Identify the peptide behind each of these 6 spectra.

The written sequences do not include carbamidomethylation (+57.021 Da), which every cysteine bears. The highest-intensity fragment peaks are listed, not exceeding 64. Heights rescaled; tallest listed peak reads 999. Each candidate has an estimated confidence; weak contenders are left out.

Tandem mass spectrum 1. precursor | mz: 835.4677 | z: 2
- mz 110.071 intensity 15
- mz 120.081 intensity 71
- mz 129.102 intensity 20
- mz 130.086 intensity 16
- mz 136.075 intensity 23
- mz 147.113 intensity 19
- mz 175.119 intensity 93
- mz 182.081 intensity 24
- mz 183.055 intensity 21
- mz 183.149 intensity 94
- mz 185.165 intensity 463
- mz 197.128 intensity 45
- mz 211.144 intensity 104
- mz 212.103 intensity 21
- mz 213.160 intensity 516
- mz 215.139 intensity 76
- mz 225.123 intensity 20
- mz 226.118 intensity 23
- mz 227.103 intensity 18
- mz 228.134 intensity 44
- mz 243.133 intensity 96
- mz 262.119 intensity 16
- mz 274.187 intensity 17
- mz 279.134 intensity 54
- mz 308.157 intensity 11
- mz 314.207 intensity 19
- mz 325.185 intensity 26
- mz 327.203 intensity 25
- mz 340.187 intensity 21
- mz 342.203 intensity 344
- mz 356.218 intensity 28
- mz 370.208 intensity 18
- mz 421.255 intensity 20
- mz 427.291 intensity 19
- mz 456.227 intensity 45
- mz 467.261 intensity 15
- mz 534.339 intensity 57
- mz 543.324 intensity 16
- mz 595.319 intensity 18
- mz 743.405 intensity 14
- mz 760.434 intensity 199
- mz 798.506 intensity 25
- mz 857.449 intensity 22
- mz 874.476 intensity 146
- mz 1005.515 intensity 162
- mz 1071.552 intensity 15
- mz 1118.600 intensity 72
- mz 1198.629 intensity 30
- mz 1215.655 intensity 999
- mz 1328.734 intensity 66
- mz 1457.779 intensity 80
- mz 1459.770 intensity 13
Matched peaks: 175.12 -> y1, 274.19 -> y2, 421.26 -> y3, 534.34 -> y4, 760.43 -> y6, 874.48 -> y7, 1005.52 -> y8, 1118.60 -> y9, 1215.66 -> y10, 1328.73 -> y11, 1457.78 -> y12, 213.16 -> b2, 342.20 -> b3, 743.41 -> y6-NH3, 857.45 -> y7-NH3, 1198.63 -> y10-NH3, 185.17 -> a2, 314.21 -> a3, 183.15 -> int LP-CO, 211.14 -> int LP, 212.10 -> int NP, 215.14 -> int IE-CO, 225.12 -> int IE-H2O, 227.10 -> int PE, 243.13 -> int IE, 340.19 -> int ELP, 356.22 -> int IEL, 456.23 -> int PLMN, 120.08 -> F immonium
Top candidate: VIELPLMNPELFVR (very strong)
Formula: C78H128N18O20S | Theoretical neutral mass: 1668.9273 Da | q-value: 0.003 | Specificity: one end was not made by the enzyme

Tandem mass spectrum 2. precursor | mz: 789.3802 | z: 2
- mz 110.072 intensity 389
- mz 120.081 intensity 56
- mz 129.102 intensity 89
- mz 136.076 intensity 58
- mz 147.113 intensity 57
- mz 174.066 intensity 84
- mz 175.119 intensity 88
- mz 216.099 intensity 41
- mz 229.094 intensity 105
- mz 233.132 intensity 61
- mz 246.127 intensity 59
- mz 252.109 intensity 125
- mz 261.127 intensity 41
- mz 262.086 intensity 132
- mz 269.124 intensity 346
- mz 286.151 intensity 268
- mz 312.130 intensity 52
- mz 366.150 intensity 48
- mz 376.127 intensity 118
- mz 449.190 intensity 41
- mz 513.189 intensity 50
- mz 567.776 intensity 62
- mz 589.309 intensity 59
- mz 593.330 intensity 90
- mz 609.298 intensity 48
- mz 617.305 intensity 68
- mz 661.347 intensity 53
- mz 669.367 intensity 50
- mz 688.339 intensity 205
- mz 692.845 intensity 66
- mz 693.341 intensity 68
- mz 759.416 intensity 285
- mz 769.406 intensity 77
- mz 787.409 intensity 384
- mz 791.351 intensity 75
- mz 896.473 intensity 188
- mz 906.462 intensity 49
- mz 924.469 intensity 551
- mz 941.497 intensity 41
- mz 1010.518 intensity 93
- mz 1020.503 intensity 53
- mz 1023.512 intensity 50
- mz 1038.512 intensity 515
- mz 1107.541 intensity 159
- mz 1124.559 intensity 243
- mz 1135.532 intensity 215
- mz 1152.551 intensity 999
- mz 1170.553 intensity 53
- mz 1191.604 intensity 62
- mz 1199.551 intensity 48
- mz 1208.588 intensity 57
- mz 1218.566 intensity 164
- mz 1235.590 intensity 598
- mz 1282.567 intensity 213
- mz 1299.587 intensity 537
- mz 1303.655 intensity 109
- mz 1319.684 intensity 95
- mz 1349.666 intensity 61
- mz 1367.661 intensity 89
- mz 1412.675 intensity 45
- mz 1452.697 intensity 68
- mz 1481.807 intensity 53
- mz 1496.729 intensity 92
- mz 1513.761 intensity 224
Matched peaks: 791.35 -> y6, 286.15 -> b2, 617.31 -> b5, 688.34 -> b6, 787.41 -> b7, 924.47 -> b8, 1038.51 -> b9, 1152.55 -> b10, 1299.59 -> b11, 1412.68 -> b12, 269.12 -> b2-NH3, 769.41 -> b7-H2O, 906.46 -> b8-H2O, 1020.50 -> b9-H2O, 1135.53 -> b10-NH3, 567.78 -> b10-H2O++, 1235.59 -> b11-CH4SO, 1282.57 -> b11-NH3, 589.31 -> a5, 759.42 -> a7, 896.47 -> a8, 1010.52 -> a9, 1124.56 -> a10, 229.09 -> int NN, 233.13 -> int M[Oxidation]L-CO, 252.11 -> int HN, 261.13 -> int M[Oxidation]L, 262.09 -> int NM[Oxidation], 366.15 -> int HNN, 376.13 -> int NNM[Oxidation], 513.19 -> int HNNM[Oxidation], 110.07 -> H immonium, 120.08 -> F immonium, 136.08 -> Y immonium
Top candidate: ERPAYAVHNNM[Oxidation]LF (very strong)
Formula: C70H104N20O20S | Theoretical neutral mass: 1576.7456 Da | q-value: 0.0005 | Specificity: one end was not made by the enzyme

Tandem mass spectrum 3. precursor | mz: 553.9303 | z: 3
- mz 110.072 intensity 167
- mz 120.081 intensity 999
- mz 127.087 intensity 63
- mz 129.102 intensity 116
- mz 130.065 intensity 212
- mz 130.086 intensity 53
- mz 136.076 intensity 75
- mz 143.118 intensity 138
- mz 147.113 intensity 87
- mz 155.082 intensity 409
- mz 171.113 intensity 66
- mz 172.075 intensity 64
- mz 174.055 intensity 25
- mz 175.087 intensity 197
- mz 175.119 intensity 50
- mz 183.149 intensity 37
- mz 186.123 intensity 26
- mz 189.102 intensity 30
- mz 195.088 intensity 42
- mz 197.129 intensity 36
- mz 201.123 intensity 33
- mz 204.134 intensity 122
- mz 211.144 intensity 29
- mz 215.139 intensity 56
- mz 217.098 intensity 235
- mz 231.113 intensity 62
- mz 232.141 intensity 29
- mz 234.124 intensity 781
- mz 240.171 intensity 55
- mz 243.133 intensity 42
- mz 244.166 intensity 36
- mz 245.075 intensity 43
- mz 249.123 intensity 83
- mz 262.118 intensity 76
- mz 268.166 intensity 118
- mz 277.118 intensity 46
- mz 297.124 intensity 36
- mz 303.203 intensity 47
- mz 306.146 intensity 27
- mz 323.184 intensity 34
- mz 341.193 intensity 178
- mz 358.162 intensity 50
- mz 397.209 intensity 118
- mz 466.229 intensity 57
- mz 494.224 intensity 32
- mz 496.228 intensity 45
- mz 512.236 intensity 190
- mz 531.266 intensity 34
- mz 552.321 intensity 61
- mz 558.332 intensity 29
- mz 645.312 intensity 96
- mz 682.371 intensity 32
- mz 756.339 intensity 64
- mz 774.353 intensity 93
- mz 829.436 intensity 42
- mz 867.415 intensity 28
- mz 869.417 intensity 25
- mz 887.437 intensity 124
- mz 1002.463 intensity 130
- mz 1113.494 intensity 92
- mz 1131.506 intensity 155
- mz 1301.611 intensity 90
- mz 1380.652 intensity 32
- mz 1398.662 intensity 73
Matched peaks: 147.11 -> y1, 204.13 -> y2, 341.19 -> y3, 531.27 -> y4, 645.31 -> y5, 774.35 -> y6, 887.44 -> y7, 1002.46 -> y8, 1131.51 -> y9, 1301.61 -> y11, 1398.66 -> y12, 262.12 -> b2, 129.10 -> y1-H2O, 130.09 -> y1-NH3, 186.12 -> y2-H2O, 323.18 -> y3-H2O, 756.34 -> y6-H2O, 1113.49 -> y9-H2O, 1380.65 -> y12-H2O, 234.12 -> a2, 127.09 -> int PG-CO, 143.12 -> int GI-CO, 155.08 -> int PG, 171.11 -> int GI, 195.09 -> int HG, 215.14 -> int IE-CO, 243.13 -> int IE, 245.08 -> int ED, 268.17 -> int PGI, 358.16 -> int IED, 397.21 -> int PGIE, 512.24 -> int PGIED, 110.07 -> H immonium, 120.08 -> F immonium
Top candidate: NFPGIEDLENW[Trp->Kynurenin]HGK (strong)
Formula: C74H106N20O24 | Theoretical neutral mass: 1658.7689 Da | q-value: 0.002

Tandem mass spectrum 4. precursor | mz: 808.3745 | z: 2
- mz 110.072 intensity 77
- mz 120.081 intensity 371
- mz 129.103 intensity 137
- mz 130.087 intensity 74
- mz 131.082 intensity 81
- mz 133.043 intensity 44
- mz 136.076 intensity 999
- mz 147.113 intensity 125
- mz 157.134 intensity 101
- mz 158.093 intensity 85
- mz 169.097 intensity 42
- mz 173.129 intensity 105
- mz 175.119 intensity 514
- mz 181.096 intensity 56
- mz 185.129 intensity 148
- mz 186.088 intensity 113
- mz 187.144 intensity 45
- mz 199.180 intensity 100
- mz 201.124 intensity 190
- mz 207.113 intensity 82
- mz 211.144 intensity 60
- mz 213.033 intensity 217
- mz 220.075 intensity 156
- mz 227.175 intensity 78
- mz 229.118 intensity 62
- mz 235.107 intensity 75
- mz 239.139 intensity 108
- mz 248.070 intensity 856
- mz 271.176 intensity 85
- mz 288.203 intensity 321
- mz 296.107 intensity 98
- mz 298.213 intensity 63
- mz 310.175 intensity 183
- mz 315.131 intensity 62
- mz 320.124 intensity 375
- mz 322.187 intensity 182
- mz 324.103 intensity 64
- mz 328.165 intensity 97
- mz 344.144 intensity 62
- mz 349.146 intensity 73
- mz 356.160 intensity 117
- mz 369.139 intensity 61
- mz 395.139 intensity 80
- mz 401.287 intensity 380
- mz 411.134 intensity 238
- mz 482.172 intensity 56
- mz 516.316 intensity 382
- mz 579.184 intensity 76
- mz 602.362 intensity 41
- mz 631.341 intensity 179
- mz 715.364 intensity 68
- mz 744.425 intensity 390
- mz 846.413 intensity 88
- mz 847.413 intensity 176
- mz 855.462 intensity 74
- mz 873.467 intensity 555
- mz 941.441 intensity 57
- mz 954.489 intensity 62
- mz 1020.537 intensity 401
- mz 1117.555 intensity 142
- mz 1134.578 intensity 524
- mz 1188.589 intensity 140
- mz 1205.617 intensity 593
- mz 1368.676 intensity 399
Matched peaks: 175.12 -> y1, 288.20 -> y2, 401.29 -> y3, 516.32 -> y4, 631.34 -> y5, 744.43 -> y6, 873.47 -> y7, 1020.54 -> y8, 1134.58 -> y9, 1205.62 -> y10, 1368.68 -> y11, 248.07 -> b2, 411.13 -> b3, 482.17 -> b4, 158.09 -> y1-NH3, 271.18 -> y2-NH3, 855.46 -> y7-H2O, 1117.56 -> y9-NH3, 1188.59 -> y10-NH3, 579.18 -> b5-NH3, 220.08 -> a2, 186.09 -> int AN, 199.18 -> int IL-CO, 201.12 -> int LD-CO, 207.11 -> int YA-CO, 227.18 -> int IL, 229.12 -> int LD, 235.11 -> int YA, 296.11 -> int CY-CO, 324.10 -> int CY, 344.14 -> int LDD, 395.14 -> int CYA, 120.08 -> F immonium, 133.04 -> C(cam) immonium, 136.08 -> Y immonium
Top candidate: SCYANFELDDILR (very strong)
Formula: C70H106N18O24S | Theoretical neutral mass: 1614.7348 Da | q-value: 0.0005 | Specificity: one end was not made by the enzyme

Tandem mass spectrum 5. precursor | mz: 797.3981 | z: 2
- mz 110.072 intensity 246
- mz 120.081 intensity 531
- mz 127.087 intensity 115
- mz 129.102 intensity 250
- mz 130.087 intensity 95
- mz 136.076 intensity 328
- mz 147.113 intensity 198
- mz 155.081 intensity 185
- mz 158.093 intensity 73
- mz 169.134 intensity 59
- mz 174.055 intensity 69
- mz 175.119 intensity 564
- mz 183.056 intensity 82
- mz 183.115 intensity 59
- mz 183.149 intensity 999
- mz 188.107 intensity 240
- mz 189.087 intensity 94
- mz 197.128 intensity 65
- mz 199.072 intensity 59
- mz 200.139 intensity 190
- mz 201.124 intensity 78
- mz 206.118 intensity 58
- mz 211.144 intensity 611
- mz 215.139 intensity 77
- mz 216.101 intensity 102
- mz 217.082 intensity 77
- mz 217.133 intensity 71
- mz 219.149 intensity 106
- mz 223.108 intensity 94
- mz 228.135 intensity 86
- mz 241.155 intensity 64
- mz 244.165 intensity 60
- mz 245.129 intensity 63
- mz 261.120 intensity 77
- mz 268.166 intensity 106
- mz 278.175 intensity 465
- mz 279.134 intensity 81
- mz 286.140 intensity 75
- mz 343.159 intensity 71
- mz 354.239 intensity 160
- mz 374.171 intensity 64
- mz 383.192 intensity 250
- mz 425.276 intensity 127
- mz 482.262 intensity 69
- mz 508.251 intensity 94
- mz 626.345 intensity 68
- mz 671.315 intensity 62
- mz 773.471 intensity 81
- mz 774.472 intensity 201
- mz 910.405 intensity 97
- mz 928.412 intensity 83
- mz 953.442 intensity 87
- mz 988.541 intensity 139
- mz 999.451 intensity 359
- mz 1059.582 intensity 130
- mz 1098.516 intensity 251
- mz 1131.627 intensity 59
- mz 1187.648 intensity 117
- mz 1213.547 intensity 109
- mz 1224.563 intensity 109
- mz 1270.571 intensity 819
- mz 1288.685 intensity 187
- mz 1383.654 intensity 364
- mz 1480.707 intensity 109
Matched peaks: 175.12 -> y1, 508.25 -> y4, 671.32 -> y5, 928.41 -> y7, 999.45 -> y8, 1098.52 -> y9, 1213.55 -> y10, 1270.57 -> y11, 1383.65 -> y12, 1480.71 -> y13, 211.14 -> b2, 158.09 -> y1-NH3, 910.41 -> y7-H2O, 183.15 -> a2, 268.17 -> int PIG, 286.14 -> int IGD, 343.16 -> int GDVA, 383.19 -> int PIGD, 482.26 -> int PIGDV, 120.08 -> F immonium, 136.08 -> Y immonium
Top candidate: LPIGDVAT[Formyl]QYFADR (strong)
Formula: C72H108N18O23 | Theoretical neutral mass: 1592.7835 Da | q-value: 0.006

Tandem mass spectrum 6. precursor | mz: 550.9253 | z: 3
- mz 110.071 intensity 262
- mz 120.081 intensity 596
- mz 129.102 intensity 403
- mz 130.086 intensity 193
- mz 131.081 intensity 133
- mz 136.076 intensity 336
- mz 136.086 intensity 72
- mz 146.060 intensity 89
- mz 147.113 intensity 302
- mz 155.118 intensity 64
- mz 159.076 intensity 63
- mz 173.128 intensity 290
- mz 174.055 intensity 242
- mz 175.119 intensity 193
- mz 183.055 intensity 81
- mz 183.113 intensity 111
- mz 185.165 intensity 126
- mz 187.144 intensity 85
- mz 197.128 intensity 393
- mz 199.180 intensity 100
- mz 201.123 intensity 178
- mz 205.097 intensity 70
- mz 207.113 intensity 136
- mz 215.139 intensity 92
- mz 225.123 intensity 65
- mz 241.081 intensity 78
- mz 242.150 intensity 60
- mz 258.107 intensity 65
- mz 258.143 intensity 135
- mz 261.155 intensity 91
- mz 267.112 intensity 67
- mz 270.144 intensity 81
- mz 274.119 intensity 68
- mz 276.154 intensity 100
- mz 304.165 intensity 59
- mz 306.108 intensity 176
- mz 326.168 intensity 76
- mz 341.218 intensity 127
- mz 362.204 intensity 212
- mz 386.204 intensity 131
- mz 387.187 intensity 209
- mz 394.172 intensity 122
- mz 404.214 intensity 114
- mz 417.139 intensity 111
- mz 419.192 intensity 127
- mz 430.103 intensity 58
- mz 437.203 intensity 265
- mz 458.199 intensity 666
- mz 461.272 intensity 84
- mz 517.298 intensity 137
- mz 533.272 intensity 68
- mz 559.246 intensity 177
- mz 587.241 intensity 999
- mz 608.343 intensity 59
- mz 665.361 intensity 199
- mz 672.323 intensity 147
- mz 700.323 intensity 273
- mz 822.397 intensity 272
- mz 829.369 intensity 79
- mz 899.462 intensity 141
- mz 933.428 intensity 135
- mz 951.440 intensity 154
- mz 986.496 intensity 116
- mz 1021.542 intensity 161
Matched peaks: 147.11 -> y1, 276.15 -> y2, 404.21 -> y3, 517.30 -> y4, 822.40 -> y6, 951.44 -> y7, 458.20 -> b4, 587.24 -> b5, 700.32 -> b6, 829.37 -> b7, 129.10 -> y1-H2O, 130.09 -> y1-NH3, 258.14 -> y2-H2O, 386.20 -> y3-H2O, 387.19 -> y3-NH3, 933.43 -> y7-H2O, 559.25 -> a5, 419.19 -> int SW[Dioxidation]I
Top candidate: RDADELESW[Dioxidation]IQEK (strong)
Formula: C69H107N19O28 | Theoretical neutral mass: 1649.7533 Da | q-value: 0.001

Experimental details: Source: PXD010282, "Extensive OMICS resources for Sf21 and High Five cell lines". The study covers Spodoptera frugiperda and Trichoplusia ni. The enzyme used for digestion was trypsin. Note that fragments of known charge are reported as if singly charged.